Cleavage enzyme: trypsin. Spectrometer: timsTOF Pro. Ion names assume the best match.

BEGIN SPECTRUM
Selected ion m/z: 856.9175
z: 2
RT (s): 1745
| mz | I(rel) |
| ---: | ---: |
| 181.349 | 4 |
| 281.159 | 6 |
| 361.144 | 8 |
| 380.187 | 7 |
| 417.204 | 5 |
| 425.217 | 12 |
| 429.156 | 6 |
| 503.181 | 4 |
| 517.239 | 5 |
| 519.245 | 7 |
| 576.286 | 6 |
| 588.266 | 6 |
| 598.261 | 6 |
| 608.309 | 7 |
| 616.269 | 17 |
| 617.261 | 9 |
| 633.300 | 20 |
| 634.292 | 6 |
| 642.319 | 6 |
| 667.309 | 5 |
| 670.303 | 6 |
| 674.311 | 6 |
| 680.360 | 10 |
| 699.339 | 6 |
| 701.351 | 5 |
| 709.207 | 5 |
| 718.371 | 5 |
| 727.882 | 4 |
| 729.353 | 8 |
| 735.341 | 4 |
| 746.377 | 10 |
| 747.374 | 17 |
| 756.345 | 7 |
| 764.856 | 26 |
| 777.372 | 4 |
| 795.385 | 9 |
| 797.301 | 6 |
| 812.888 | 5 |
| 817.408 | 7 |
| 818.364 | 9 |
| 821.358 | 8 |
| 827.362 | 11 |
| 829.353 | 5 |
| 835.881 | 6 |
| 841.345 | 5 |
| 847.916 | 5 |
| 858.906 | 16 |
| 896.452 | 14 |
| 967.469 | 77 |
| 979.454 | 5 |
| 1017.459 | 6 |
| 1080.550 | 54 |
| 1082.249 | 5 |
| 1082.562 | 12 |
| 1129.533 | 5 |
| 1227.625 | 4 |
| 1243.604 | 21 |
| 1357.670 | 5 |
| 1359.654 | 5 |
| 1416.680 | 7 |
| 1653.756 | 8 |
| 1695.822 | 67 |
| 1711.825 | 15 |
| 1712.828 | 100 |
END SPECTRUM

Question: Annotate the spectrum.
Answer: y6 680.36 | y7 +D 795.39 | y8 +T 896.45 | y9 +A 967.47 | y10 +I 1080.55 | y11 +Y 1243.60 | y12 +N 1357.67 | y14++ +NG 764.86 | b6 633.30 | b7 +I 746.38 | b8 +A 817.41 | y7-H2O 777.37 | y13-NH3++ 699.34 | y14-NH3++ 756.35 | y15-NH3++ 812.89 | b3-H2O 281.16 | b6-NH3 616.27 | b7-NH3 729.35 | precursor-H2O++ 847.92

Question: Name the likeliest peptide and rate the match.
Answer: AINGNYIATDASFVEK
P(correct): 99%

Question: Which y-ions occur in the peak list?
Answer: y6, y7, y8, y9, y10, y11, y12 and y14.